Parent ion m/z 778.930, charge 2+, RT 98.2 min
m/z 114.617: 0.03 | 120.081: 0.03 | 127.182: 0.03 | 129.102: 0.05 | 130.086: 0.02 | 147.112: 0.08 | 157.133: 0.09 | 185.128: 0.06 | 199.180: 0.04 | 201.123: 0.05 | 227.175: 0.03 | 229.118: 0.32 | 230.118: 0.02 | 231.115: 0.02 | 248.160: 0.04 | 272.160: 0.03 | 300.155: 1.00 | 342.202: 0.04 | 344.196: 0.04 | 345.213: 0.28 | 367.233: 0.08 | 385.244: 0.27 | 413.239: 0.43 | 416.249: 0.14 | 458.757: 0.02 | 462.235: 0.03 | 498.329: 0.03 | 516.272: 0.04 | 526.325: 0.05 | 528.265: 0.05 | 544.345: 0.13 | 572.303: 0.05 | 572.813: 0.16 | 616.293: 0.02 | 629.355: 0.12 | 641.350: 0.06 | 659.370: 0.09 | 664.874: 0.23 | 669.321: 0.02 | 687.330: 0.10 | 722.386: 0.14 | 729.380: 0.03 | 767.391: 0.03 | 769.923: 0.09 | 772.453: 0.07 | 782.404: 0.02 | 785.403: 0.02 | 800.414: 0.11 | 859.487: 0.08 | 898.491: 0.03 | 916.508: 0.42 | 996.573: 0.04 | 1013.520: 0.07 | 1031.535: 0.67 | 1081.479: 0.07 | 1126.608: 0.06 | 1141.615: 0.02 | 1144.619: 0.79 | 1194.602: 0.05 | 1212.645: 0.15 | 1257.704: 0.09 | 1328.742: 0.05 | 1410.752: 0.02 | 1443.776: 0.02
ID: IDAILDGSIDKAPTK, probability 0.99
PTMs: none | Elemental formula: C68H117N17O24 | Calculated mass: 1555.8457 Da | Bonds covered: 14 of 14 | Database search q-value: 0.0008 | Order taken from the database: none
Interpreted peaks:
mz,ion
129.102,y1-18
130.086,y1-17
147.112,y1
157.133,int AI-28
185.128,int AI
199.180,int IL-28
201.123,a2
227.175,int IL
229.118,b2
248.160,y2
272.160,a3
300.155,b3
342.202,int ILD
345.213,y3
385.244,a4
413.239,b4
416.249,y4
458.757,y9^2
498.329,a5
516.272,y10^2
526.325,b5
544.345,y5
572.813,y11^2
629.355,y12^2
641.350,b6
659.370,y6
664.874,y13^2
722.386,y14^2
767.391,b8-18
769.923,parent-18^2
772.453,y7
785.403,b8
859.487,y8
898.491,b9
916.508,y9
1013.520,b10
1031.535,y10
1126.608,y11-18
1141.615,b11
1144.619,y11
1212.645,b12
1257.704,y12
1328.742,y13
1410.752,b14
1443.776,y14

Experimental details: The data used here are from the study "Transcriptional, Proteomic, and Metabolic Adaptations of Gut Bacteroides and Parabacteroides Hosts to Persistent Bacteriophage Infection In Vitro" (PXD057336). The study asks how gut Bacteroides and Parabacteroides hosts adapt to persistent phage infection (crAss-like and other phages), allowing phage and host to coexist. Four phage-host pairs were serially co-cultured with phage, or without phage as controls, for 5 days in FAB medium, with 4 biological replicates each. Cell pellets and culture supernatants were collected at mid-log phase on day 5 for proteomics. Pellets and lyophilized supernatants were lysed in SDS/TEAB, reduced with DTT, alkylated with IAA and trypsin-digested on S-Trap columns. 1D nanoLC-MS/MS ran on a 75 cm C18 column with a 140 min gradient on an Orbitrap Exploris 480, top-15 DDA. The proteins had been digested by trypsin. Instrument and fragmentation method: Orbitrap Exploris 480, HCD.